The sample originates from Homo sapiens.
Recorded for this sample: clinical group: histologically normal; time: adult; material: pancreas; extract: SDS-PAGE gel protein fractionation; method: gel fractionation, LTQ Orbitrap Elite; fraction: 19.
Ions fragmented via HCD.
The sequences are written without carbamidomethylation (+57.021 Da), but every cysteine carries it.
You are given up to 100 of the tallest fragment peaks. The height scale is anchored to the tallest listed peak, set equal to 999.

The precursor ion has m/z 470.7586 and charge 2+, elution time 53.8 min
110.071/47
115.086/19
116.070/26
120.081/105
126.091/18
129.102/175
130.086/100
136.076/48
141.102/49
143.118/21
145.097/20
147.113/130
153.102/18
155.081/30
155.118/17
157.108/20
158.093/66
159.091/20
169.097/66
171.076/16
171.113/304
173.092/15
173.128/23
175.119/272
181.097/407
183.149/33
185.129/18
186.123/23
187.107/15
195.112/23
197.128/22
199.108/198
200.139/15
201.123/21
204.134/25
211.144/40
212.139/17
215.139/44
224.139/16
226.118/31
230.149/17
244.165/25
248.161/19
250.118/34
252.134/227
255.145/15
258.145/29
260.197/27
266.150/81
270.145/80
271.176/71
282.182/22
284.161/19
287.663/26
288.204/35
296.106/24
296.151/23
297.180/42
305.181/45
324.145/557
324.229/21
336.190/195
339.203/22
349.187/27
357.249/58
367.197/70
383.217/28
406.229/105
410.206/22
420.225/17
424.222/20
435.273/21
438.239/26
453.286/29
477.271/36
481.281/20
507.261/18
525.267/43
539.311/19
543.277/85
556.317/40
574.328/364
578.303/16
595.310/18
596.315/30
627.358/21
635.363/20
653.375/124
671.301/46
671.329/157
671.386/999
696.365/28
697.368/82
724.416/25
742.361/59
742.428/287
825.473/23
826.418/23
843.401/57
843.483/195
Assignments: y1 +K 147.113; y2 +T 248.161; y3 +G 305.181; y4 +T 406.229; y5 +A 477.271; y6²⁺ +P 287.663; y7²⁺ +P 336.190; b2 +PT 199.108; b3 +A 270.145; b4 +P 367.197; y1-H2O 129.102; y1-NH3 130.086; y2-H2O 230.149; b2-H2O 181.097; b3-H2O 252.134; b4-H2O 349.187; a2 171.113; a4 339.203; internal-APP 266.150; internal-PPATG 424.222; internal-PPATGT 525.267
Candidate: PTAPPATGTK, 0.99
Modifications: none
Theoretical neutral mass: 939.5025 Da
Bond coverage: 8 of 9
Observed mass: 939.503 Da
Stretches of unproven order: P1-T2